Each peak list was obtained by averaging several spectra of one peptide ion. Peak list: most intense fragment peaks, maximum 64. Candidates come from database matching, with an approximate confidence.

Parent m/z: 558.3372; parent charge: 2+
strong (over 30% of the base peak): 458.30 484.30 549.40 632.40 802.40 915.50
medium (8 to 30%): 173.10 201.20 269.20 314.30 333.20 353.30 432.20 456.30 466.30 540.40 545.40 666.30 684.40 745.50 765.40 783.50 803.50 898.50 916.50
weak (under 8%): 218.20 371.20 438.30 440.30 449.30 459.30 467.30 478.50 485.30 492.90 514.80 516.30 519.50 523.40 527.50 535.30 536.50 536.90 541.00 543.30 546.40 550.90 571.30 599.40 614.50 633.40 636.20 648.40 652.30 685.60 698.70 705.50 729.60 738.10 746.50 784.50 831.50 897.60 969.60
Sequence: SLLGLSLVDAK
ID confidence: 0.99
Mods: none | Share of listed intensity explained: 84% | Cleavages seen: 10 of 10 | Species: Schizosaccharomyces pombe
Assignments: 173.10: a2, 201.20: b2, 218.20: y2, 314.30: b3, 333.20: y3, 353.30: b4-H2O, 371.20: b4, 432.20: y4, 456.30: a5, 458.30: y9++, 466.30: b5-H2O, 467.30: b5-H2O 13C, 484.30: b5, 485.30: b5 13C, 514.80: y10++, 545.40: y5, 546.40: y5 13C, 549.40: precursor-H2O++, 571.30: b6, 632.40: y6, 633.40: y6 13C, 684.40: b7, 685.60: b7 13C, 745.50: y7, 746.50: y7 13C, 765.40: b8-H2O, 783.50: b8, 802.40: y8, 803.50: y8 13C, 897.60: y9-H2O, 898.50: b9, 915.50: y9, 916.50: y9 13C, 969.60: b10

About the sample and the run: The sample was taken from Schizosaccharomyces pombe. Ion dissociation was performed by CID. The fragment scans are low resolution (about ±0.5 m/z).